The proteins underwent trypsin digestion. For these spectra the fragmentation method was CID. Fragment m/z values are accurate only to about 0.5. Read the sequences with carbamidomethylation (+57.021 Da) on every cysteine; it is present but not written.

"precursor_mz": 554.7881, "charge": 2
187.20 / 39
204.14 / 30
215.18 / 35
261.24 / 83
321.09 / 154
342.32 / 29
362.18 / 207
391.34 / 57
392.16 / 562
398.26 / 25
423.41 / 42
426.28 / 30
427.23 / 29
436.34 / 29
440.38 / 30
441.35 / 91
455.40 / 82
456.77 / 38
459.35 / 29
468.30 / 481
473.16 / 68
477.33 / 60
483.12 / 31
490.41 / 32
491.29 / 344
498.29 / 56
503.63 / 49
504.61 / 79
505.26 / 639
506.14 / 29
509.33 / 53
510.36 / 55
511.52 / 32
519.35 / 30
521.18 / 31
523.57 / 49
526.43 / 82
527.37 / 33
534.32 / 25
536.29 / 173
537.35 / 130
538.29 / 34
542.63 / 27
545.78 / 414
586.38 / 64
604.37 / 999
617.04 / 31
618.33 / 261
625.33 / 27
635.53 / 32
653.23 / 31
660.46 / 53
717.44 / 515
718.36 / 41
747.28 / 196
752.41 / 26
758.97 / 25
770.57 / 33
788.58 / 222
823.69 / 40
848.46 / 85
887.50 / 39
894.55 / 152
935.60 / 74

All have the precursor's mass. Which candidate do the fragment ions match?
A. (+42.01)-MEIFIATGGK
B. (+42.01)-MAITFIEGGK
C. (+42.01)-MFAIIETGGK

C = (+42.01)-MFAIIETGGK. The matched b and y ions number 7 for A, 7 for B and 15 for C.

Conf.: very strong, 99%
Peak labels:
  187.20 y2-NH3
  204.14 y2
  261.24 y3
  321.09 b2
  362.18 y4
  392.16 b3
  468.30 y9 2+
  477.33 a4
  491.29 y5
  505.26 b4
  506.14 b4 isotope
  545.78 precursor-H2O 2+
  586.38 y6-H2O
  604.37 y6
  618.33 b5
  717.44 y7
  718.36 y7 isotope
  747.28 b6
  788.58 y8
  848.46 b7
  887.50 b8-H2O
  935.60 y9